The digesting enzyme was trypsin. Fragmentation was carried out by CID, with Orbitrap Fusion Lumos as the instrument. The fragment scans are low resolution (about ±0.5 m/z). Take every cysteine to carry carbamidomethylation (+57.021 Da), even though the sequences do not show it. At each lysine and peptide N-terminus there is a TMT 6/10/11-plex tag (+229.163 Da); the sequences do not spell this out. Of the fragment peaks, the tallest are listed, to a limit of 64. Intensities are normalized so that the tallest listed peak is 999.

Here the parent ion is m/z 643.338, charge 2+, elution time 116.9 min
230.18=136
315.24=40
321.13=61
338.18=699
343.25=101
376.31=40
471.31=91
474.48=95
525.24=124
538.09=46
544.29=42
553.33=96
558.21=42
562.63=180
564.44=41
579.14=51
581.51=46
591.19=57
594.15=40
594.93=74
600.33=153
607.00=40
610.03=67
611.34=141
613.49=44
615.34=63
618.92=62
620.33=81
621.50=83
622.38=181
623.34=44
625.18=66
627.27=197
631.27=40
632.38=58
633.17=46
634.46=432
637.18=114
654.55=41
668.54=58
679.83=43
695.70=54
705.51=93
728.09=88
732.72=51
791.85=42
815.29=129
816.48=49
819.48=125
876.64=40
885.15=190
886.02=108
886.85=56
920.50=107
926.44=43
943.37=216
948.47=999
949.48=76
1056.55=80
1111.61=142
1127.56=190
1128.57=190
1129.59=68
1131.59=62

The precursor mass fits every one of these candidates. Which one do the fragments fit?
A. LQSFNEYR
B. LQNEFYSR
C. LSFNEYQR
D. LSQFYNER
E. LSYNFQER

A
b and y ions matched in the spectrum: 12 for A, 5 for B, 4 for C, 7 for D and 4 for E.

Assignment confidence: very strong, 99%
Peak labels:
- 315.24: a1+
- 321.13: y2-NH3+
- 338.18: y2+
- 343.25: b1+
- 471.31: b2+
- 558.21: b3+
- 634.46: precursor-H2O++
- 705.51: b4+
- 815.29: y6+
- 816.48: y6+ iso1
- 819.48: b5+
- 920.50: a6+
- 926.44: y7-NH3+
- 943.37: y7+
- 948.47: b6+
- 949.48: b6+ iso1
- 1111.61: b7+